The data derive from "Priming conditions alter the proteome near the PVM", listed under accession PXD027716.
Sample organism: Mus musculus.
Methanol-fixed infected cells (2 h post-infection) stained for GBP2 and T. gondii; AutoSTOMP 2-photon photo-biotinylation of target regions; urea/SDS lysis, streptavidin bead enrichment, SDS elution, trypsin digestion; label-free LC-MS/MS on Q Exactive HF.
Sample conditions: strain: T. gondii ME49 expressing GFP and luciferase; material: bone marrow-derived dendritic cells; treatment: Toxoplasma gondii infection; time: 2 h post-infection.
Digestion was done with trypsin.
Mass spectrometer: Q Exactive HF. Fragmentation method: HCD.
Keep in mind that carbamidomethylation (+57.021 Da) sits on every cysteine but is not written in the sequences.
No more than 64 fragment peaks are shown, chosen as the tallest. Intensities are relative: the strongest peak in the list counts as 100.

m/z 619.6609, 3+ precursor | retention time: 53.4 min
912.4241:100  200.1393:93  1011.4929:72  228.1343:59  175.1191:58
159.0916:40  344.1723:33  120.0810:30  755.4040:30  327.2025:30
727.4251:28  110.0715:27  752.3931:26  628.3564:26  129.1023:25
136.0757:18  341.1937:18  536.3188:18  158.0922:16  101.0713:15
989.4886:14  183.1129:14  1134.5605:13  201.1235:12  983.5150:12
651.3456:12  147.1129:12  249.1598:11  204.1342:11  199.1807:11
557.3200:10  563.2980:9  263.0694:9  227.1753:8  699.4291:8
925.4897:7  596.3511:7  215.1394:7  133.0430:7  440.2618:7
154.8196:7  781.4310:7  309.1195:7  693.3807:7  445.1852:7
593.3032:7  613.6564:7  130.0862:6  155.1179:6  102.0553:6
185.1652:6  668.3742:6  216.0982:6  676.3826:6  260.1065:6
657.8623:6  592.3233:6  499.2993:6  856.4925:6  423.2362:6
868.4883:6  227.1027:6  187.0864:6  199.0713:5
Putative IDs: {"RPFGVAVM(ox)DISDIVHGK": "99%"}
Modifications: oxidation on M8; Elemental formula: C82H133N23O24S; Theoretical neutral mass: 1855.9615 Da; Matched intensity: 29%; Bond coverage: 11 of 16; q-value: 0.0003; Neutral mass: 1855.961 Da
Assigned peaks: [(110.0715, "imm. H"), (120.0810, "imm. F"), (129.1023, "y1-H2O"), (130.0862, "y1-NH3"), (147.1129, "y1"), (204.1342, "y2"), (341.1937, "y3"), (423.2362, "y4-NH3"), (440.2618, "y4"), (536.3188, "y5-NH3"), (557.3200, "b5"), (613.6564, "precursor-H2O 3+"), (628.3564, "b6"), (651.3456, "y6-NH3"), (668.3742, "y6"), (699.4291, "a7"), (727.4251, "b7"), (755.4040, "y7"), (868.4883, "y8"), (925.4897, "b9-CH4SO"), (983.5150, "y9"), (989.4886, "b9")]
Another precursor seems to contribute: NLVCTDLFTR/2 at m/z 619.81, with y1 175.1191, b2 228.1343, b3 327.2025, y6 752.3931, y7 912.4241, y8 1011.4929